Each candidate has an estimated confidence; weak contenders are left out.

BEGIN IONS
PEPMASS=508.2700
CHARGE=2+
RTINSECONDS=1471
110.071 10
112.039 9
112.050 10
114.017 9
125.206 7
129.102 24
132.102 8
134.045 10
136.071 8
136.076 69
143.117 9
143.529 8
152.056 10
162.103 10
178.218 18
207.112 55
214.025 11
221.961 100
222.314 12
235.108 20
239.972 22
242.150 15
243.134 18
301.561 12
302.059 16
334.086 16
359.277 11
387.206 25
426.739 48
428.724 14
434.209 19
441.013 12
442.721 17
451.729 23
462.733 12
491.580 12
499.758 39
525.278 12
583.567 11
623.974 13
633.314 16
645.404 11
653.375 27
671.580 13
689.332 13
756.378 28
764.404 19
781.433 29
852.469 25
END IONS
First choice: YAQKHQQL
ID confidence: 99%
Other contenders: -
Molecular formula: C45H70N14O13; Theoretical neutral mass: 1014.5247 Da; Precursor mass error: +0.8 ppm; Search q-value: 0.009; Species: Homo sapiens; Neutral mass: 1014.525 Da; Stretches of unproven order: H5-Q6
Labelled peaks:
imm Y	136.076
a2	207.112
y7++	426.739
precursor-NH3++	499.758
y6	781.433
b6	756.378
y5	653.375
y7	852.469
b2	235.108
y6-NH3	764.404
b7-NH3++	434.209
y2-NH3	243.134
b7++	442.721
y2-H2O	242.150
y4	525.278
imm H	110.071
y1	132.102

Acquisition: Sample origin: Homo sapiens. Enzyme: none (no digestion step). Mass spectrometer Orbitrap Fusion Lumos, fragmentation HCD.